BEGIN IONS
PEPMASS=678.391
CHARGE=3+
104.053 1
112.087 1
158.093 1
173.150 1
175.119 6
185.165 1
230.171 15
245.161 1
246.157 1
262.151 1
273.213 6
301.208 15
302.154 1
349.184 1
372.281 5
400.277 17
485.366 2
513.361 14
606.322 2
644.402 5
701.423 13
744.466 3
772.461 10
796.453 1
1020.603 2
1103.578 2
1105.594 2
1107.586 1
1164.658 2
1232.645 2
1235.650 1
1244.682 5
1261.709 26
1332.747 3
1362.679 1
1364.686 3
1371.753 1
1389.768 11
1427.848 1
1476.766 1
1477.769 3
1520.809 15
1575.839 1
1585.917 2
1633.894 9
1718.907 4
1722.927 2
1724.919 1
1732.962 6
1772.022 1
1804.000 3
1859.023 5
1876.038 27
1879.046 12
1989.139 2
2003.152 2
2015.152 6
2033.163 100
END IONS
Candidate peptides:
  [+229.1629]-AVIMGAPGSGK[+229.1629]GTVSSR: near certain
Mods: a TMT 6/10/11-plex tag on the N-terminus and a TMT 6/10/11-plex tag on K11
Chemical formula: C81[13C]8H155N23[15N]2O26S
Calculated monoisotopic mass: 2032.1505 Da
Explained intensity: 78%
Bond coverage: 13 of 16
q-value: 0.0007
Source protein: GTP:AMP phosphotransferase AK3, mitochondrial (AK3, Q9UIJ7)
Residues: 10-26
Species: Homo sapiens
Order taken from the database: G8-S9, G10-K11, G12-T13
Peaks accounted for: 175.119 [y1+]; 262.151 [y2+]; 349.184 [y3+]; 606.322 [y6+]; 1020.603 [y8+]; 1164.658 [y10+]; 1261.709 [y11+]; 1332.747 [y12+]; 1389.768 [y13+]; 1520.809 [y14+]; 1633.894 [y15+]; 1732.962 [y16+]; 301.208 [b1+]; 400.277 [b2+]; 513.361 [b3+]; 644.402 [b4+]; 701.423 [b5+]; 772.461 [b6+]; 1427.848 [b11+]; 1585.917 [b13+]; 1772.022 [b15+]; 158.093 [y1-NH3+]; 1244.682 [y11-NH3+]; 1371.753 [y13-H2O+]; 273.213 [a1+]; 372.281 [a2+]; 485.366 [a3+]; 744.466 [a6+]; 2033.163 [prec+]; 302.154 [internal-IMG]; 104.053 [immonium M]; 112.087 [immonium R-NH3]; 230.171 [intact tag]

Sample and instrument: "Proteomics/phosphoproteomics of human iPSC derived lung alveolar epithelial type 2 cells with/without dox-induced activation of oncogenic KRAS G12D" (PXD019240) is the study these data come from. The sample was obtained from Homo sapiens. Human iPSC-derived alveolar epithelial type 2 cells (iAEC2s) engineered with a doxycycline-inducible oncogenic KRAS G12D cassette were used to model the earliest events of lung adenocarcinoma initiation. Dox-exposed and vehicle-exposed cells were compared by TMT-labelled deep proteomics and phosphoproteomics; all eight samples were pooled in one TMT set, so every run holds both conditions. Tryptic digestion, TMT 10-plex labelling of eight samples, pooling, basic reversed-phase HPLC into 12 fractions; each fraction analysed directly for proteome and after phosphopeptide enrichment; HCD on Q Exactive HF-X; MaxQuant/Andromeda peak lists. enzyme=trypsin. Run on Q Exactive HF-X. The peak lists were processed by MaxQuant, which moves fragments of known charge to their 1+ m/z.